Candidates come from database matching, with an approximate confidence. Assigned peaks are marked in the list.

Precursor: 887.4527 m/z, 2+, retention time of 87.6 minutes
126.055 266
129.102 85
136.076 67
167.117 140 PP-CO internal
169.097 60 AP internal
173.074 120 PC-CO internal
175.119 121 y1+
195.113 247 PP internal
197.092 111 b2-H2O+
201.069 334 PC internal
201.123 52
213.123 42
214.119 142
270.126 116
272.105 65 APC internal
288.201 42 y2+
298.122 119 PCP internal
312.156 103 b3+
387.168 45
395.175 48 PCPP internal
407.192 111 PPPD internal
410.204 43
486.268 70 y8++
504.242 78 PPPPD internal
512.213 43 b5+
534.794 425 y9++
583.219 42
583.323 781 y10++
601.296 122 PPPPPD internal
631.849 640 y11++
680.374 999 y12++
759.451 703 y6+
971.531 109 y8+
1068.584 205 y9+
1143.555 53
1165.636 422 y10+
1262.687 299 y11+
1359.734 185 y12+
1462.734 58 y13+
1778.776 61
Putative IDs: {"[+42.0106]-TAPCPPPPPDPQFVLR": "almost certain"}
Molecular formula: C82H124N20O22S
Calculated monoisotopic mass: 1772.8920 Da
Explained intensity: 87%
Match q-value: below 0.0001
Protein's organism: Homo sapiens
Observed mass: 1772.891 Da
Stretches of unproven order: T1-P3, P9-D10, P11-V14

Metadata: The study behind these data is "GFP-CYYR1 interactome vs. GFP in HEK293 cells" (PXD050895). Organism of origin: Homo sapiens. GFP-Trap pull-down from transfected HEK293 lysates, on-bead trypsin/LysC digestion, C18 StageTip desalting; nanoLC (50 cm C18, 91 min gradient) on Q Exactive HF-X, data-dependent top-20 HCD, label-free quantification. Protease: trypsin. Fragmentation: HCD; instrument: Q Exactive HF-X.